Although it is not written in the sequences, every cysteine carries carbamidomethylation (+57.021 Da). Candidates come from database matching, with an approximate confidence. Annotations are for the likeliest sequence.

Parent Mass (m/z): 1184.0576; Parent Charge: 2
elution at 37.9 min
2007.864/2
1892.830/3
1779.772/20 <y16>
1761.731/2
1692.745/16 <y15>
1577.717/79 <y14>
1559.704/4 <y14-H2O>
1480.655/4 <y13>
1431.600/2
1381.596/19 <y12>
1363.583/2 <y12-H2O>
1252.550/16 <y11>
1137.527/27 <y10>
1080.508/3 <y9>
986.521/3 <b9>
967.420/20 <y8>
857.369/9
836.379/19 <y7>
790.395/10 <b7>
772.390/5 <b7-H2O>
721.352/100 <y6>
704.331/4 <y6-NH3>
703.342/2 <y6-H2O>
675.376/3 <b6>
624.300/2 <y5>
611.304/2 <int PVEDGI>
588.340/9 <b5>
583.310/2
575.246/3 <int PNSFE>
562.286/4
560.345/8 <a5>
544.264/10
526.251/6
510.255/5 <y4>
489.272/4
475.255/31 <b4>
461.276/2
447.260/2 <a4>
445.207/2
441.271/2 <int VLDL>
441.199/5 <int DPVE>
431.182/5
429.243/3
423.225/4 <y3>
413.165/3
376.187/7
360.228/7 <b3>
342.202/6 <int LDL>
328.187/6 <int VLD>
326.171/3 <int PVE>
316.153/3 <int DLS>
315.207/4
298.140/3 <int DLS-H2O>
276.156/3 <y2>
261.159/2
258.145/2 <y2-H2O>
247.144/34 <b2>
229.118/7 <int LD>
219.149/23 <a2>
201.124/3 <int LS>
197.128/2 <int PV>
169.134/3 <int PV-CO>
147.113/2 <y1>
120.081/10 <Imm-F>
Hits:
1) FVLDLSDPVEDGIMDPNSFEK [confident, 99%]
PTMs: none
Elemental formula: C105H159N23O37S
Theoretical neutral mass: 2366.0988 Da
Mass error: +0.8 ppm
Matched intensity: 89%
Backbone bonds with an ion: 19 of 20
Protein: Large ribosomal subunit protein eL22 (ACA1_361020, L8HF78)
Location: 107-127
Neutral mass: 2366.101 Da

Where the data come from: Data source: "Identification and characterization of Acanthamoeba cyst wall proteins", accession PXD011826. The origin of the sample is Acanthamoeba castellanii str. Neff. Cysts bead-beaten, cyst walls purified on Percoll gradient and membrane filtration, reduced, alkylated, trypsin or chymotrypsin digestion; C18 nanoUPLC, 2-40% ACN gradient 40 or 90 min, Q Exactive or Q Exactive HF, data-dependent. Experimental condition: strain: Neff; material: purified mature cyst walls. Proteins were subjected to digestion with trypsin.